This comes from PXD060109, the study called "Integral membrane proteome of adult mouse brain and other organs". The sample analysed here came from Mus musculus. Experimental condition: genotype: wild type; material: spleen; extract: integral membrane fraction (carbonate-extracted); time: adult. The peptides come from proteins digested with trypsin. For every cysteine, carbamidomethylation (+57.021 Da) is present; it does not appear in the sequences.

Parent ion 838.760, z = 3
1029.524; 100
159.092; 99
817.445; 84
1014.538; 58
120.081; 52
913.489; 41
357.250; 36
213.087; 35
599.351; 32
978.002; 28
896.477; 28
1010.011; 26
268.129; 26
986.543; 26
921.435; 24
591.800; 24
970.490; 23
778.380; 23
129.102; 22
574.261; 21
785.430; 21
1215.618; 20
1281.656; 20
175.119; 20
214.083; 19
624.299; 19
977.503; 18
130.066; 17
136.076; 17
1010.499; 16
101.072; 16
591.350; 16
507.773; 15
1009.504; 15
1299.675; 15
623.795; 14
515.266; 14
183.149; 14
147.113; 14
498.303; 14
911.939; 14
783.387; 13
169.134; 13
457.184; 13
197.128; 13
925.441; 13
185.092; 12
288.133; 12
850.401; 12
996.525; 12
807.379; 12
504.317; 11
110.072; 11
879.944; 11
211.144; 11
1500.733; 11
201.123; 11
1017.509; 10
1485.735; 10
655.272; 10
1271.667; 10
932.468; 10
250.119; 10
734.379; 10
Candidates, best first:
#1 RLEVTWQTPSTWPDPESFPLK (almost certain, 99%)
Mods: none; Calculated monoisotopic mass: 2513.2591 Da; Cleavages seen: 13 of 20; From protein: Ciliary neurotrophic factor receptor subunit alpha (Cntfr, O88507); Position in protein: 221-241; Taxon: Mus musculus; Precursor neutral mass: 2513.258 Da; Order not fixed by the main ion series: R1-V4, P9-T11, P15-E16, P19-L20
Assigned peaks: y(9) = 1029.524 | immonium W = 159.092 | y(7) = 817.445 | b(8) = 1014.538 | immonium F = 120.081 | b(7) = 913.489 | y(3) = 357.250 | int(PD) = 213.087 | b(5) = 599.351 | a(8) = 986.543 | y(1)-H2O = 129.102 | b(6) = 785.430 | b(11)-H2O = 1281.656 | immonium Q = 101.072 | y(5) = 591.350 | b(8)++ = 507.773 | b(11) = 1299.675 | y(9)++ = 515.266 | int(PL-CO) = 183.149 | y(1) = 147.113 | b(4) = 498.303 | b(13)-NH3++ = 783.387 | int(PS) = 185.092 | int(TW) = 288.133 | b(8)-H2O = 996.525 | y(4) = 504.317 | int(PL) = 211.144 | y(13) = 1500.733 | int(VT) = 201.123 | b(12) = 1485.735 | a(11) = 1271.667 | y(8) = 932.468 | b(12)-H2O++ = 734.379